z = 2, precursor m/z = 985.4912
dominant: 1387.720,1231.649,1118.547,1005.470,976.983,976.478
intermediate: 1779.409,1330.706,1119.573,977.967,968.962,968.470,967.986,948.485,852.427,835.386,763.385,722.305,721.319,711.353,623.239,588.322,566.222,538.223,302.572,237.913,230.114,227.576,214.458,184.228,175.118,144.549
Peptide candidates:
1) QTTDHGVLISNTDNWLR (confident, 99%)
Precursor error: +1.3 ppm; Share of listed intensity explained: 72%; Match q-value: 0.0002; Protein: Catalase (ASPBRDRAFT_130627, A0A1L9UD77); Protein positions: 42-58; Species: Aspergillus brasiliensis; Neutral mass: 1968.968 Da; Stretches of unproven order: Q1-T2, T3-H5, S10-D13, N14-L16
Ions assigned: 175.118 (y1), 588.322 (y4), 1005.470 (y8), 1118.547 (y9), 1231.649 (y10), 1330.706 (y11), 1387.720 (y12), 230.114 (b2), 852.427 (b8), 566.222 (b5-NH3), 623.239 (b6-NH3), 721.319 (b7-H2O), 722.305 (b7-NH3), 835.386 (b8-NH3), 948.485 (b9-NH3), 976.478 (p-H2O^2+), 976.983 (p-NH3^2+)

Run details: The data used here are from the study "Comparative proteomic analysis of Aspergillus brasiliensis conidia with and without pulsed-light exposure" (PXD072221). organism=Aspergillus brasiliensis CBS 101740. Sample details: strain: CBS 101740; material: conidia; treatment: untreated control; dose: 0 J/cm2. Digestion enzyme: trypsin. Mass spectrometer used: Q Exactive HF.